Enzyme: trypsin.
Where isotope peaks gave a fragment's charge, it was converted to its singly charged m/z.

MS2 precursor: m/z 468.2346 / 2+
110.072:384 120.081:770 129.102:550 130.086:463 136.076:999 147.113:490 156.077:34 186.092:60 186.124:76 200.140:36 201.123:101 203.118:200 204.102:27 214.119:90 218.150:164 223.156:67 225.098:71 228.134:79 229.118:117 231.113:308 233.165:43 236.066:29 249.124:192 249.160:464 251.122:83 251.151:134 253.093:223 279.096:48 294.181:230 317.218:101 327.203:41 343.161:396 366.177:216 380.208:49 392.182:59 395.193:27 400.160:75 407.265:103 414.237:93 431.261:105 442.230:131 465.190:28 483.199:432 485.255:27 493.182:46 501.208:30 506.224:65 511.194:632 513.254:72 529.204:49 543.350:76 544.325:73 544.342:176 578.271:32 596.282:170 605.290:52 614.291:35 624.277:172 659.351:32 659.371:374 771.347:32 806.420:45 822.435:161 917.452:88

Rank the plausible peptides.
EFDHLFK, probability 99%

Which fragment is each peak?
110.072 = Imm-H, 120.081 = Imm-F, 129.102 = y1-H2O, 130.086 = y1-NH3, 147.113 = y1, 249.124 = a2, 294.181 = y2, 366.177 = int DHL, 400.160 = int FDH, 407.265 = y3, 501.208 = a4, 511.194 = b4-H2O, 529.204 = b4, 544.325 = y4, 624.277 = b5-H2O, 659.351 = y5, 771.347 = b6-H2O, 806.420 = y6